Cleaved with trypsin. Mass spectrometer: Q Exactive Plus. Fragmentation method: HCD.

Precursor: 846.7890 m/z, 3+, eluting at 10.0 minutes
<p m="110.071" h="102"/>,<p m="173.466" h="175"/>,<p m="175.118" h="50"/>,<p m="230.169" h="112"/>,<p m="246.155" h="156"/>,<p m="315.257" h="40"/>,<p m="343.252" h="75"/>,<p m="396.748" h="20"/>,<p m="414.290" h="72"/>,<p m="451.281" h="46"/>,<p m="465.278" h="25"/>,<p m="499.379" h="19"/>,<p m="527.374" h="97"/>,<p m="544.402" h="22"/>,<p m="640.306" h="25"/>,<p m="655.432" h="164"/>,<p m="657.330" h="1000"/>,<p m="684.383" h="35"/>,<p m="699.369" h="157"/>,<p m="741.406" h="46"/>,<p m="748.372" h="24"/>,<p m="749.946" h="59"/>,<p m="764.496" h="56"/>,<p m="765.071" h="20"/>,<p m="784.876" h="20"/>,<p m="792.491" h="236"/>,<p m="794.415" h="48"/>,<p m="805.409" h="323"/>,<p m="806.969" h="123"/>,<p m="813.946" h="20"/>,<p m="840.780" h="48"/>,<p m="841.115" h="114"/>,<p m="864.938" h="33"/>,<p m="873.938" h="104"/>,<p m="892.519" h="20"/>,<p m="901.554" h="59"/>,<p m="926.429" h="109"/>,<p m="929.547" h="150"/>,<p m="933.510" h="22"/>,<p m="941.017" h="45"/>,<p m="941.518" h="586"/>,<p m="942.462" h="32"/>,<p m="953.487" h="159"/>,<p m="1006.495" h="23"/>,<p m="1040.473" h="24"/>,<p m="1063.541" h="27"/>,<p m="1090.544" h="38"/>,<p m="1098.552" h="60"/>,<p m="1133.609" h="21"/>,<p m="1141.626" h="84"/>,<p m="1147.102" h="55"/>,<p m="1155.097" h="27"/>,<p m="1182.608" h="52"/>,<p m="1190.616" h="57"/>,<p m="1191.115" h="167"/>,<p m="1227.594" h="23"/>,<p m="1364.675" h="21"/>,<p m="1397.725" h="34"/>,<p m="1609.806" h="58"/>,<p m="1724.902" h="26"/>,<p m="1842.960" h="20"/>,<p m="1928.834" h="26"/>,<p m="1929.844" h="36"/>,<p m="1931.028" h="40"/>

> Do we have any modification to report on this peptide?
Yes: a TMT 6/10/11-plex tag on the N-terminus and a TMT 6/10/11-plex tag on K9.

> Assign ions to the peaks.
[(657.330, "y6"), (941.518, "b13^2"), (805.409, "y13^2"), (792.491, "b5"), (655.432, "b4"), (699.369, "y11^2"), (246.155, "y2"), (929.547, "b6"), (806.969, "b10^2"), (841.115, "prec-NH3^3"), (230.169, "whole tag"), (926.429, "y9"), (873.938, "y14^2"), (110.071, "immonium H"), (527.374, "b3"), (1141.626, "b8"), (343.252, "b1"), (414.290, "b2"), (1098.552, "y18^2"), (749.946, "b9^2"), (901.554, "a6"), (1609.806, "y13"), (764.496, "a5"), (1147.102, "b17^2"), (175.118, "y1"), (840.780, "prec-H2O^3"), (315.257, "a1"), (684.383, "int(PDK(tmt)N)"), (1397.725, "y11"), (864.938, "y14-H2O^2"), (942.462, "y15^2"), (640.306, "y6-NH3"), (465.278, "b6^2"), (748.372, "y12-NH3^2"), (1040.473, "y10"), (1006.495, "y16^2"), (396.748, "b5^2"), (499.379, "a3")]

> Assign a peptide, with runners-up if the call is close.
{"(tmt)-LAIQHHPDK(tmt)NPGDPNAEAR": "almost certain"}

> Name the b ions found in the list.
b1, b2, b3, b4, b5, b6, b8, b9, b10, b13 and b17.

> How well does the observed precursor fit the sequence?
The calculated m/z equals 846.7908; accordingly, the error equals -2.1 ppm.

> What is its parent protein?
J domain-containing protein (CTHT_0070140, G0SHI5, Chaetomium thermophilum), residues 765 to 783.